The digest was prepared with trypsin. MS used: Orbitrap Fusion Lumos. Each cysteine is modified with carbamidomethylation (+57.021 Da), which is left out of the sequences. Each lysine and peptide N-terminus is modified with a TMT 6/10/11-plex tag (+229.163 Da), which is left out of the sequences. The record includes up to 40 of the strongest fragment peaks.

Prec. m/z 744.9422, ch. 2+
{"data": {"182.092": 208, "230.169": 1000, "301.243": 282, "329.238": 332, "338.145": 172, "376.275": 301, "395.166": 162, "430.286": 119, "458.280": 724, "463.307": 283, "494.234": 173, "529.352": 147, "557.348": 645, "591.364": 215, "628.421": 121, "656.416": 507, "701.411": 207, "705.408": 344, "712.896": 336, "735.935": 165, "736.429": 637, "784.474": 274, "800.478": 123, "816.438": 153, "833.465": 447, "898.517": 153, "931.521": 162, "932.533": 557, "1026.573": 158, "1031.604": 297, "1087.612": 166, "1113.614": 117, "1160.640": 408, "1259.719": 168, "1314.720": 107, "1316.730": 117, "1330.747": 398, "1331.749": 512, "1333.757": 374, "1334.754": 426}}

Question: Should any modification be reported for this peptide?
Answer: None.

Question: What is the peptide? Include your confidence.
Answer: VEVVQNQSK
Posterior probability: 99%

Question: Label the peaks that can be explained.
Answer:
intact tag 230.169
a1 301.243
b1 329.238
y1 376.275
a2 430.286
b2 458.280
y2 463.307
a3 529.352
b3 557.348
y3 591.364
a4 628.421
b4 656.416
y4 705.408
precursor-H2O²⁺ 735.935
precursor-NH3²⁺ 736.429
b5 784.474
y5-NH3 816.438
y5 833.465
b6 898.517
y6 932.533
b7 1026.573
y7 1031.604
b8 1113.614
y8 1160.640

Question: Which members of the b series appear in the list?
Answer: b1, b2, b3, b4, b5, b6, b7 and b8.

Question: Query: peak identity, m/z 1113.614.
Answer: m/z 1113.614: b8, the first 8 residues (VEVVQNQS), charge 1+.

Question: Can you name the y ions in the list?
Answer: y1, y2, y3, y4, y5, y6, y7 and y8.

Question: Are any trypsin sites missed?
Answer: None present.